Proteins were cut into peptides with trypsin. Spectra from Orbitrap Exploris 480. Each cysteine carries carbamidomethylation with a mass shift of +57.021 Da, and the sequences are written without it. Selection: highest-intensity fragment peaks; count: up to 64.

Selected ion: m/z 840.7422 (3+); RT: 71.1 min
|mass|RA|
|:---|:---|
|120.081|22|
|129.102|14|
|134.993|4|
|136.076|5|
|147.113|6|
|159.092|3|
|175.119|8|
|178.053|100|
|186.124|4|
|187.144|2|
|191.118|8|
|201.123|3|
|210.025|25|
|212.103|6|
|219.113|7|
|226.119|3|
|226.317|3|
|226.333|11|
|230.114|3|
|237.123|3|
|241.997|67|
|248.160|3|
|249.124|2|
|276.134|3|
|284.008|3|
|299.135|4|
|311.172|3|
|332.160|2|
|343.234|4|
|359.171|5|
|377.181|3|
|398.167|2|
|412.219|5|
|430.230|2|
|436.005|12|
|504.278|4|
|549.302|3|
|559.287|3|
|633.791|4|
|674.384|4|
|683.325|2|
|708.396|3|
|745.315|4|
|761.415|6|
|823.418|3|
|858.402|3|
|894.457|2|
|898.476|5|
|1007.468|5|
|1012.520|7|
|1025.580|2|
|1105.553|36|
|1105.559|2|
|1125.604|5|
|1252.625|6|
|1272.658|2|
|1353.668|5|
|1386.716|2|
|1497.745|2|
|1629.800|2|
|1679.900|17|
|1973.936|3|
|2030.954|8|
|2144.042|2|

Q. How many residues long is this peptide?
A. 23 residues in total.

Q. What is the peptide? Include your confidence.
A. FAGTLGSEQDQNFLNHSGISLER
Posterior probability: 99%

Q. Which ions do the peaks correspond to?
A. 120.081 [F immonium], 175.119 [y1], 191.118 [a2], 2030.954 [y18], 219.113 [b2], 1012.520 [y9], 761.415 [y7], 212.103 [internal AGT-H2O], 1007.468 [y18-NH3++], 359.171 [b4-H2O], 1125.604 [y10], 898.476 [y8], 504.278 [y4], 674.384 [y6], 230.114 [internal AGT], 276.134 [b3], 1973.936 [y17], 377.181 [b4], 1386.716 [y12], 1497.745 [y13-NH3], 1629.800 [y14], 2144.042 [y19]

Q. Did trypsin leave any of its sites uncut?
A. Missed sites: 0.